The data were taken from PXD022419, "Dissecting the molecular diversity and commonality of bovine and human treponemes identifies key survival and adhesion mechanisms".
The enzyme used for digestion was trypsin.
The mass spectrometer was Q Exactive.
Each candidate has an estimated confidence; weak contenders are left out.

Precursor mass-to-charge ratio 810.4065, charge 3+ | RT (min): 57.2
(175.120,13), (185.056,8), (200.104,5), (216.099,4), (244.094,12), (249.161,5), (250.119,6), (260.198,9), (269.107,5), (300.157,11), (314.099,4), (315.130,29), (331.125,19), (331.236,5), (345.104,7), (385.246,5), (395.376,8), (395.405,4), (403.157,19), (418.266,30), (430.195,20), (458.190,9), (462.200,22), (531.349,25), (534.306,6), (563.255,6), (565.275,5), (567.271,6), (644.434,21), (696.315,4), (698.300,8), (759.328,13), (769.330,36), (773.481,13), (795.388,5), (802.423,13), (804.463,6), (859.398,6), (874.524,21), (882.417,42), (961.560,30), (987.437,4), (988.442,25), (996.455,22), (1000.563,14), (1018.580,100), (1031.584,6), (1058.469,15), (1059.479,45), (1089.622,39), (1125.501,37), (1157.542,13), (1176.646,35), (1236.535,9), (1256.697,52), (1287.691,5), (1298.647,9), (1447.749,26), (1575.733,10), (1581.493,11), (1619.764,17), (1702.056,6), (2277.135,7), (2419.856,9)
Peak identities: 260.198 y2 +IK | 331.236 y3 +A | 418.266 y4 +S | 531.349 y5 +L | 644.434 y6 +I | 773.481 y7 +Q(deam) | 874.524 y8 +T | 961.560 y9 +S | 1018.580 y10 +G | 1089.622 y11 +A | 1176.646 y12 +S | 331.125 b3 +SNE | 430.195 b4 +V | 698.300 b6 +MH | 769.330 b7 +A | 882.417 b8 +L | 996.455 b9 +N | 1125.501 b10 +E | 563.255 b10²⁺ | 1000.563 y10-H2O | 1287.691 y13-NH3 | 185.056 b2-NH3 | 314.099 b3-NH3 | 1236.535 b11-NH3 | 216.099 int(QS) | 244.094 int(NE) | 269.107 int(MH) | 385.246 int(ILSA)
Match: SNEVMHALNEQSAGSTQ(deam)ILSAIK - 0.99
Modified residues: deamidation on Q17; Formula: C101H169N29O38S; Calculated monoisotopic mass: 2428.1904 Da; Precursor mass error: +3.0 ppm; Matched intensity: 56%; Backbone bonds with an ion: 18 of 22; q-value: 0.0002; Order taken from the database: S1-E3, M5-H6, I22-K23